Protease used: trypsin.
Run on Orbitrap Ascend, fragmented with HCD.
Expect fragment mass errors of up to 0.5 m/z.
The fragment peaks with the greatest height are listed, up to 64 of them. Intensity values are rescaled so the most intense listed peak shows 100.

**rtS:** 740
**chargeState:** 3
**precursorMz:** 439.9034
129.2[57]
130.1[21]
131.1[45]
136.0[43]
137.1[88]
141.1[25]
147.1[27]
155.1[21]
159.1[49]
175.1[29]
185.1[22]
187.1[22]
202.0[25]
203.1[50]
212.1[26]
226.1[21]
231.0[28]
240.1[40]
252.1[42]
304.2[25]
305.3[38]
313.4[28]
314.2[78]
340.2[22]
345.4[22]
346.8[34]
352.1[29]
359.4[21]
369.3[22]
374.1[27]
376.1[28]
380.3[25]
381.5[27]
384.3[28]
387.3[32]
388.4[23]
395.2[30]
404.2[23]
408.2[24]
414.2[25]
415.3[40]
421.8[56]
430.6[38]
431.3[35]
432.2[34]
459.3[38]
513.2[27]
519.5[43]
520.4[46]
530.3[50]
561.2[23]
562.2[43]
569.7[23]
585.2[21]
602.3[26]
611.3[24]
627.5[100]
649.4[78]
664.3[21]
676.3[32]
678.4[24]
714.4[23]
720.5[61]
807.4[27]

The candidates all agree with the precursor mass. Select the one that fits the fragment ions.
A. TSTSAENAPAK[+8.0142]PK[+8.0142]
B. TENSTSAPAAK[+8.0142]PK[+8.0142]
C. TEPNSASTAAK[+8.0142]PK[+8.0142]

Result: B, TENSTSAPAAK[+8.0142]PK[+8.0142].

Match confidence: 0.99
Ions assigned: 137.1 is y1-H2O+; 155.1 is y1+; 203.1 is a2+; 252.1 is y2+; 314.2 is y6++; 414.2 is b4-H2O+; 430.6 is b9++; 459.3 is y4+; 530.3 is y5+; 627.5 is y6+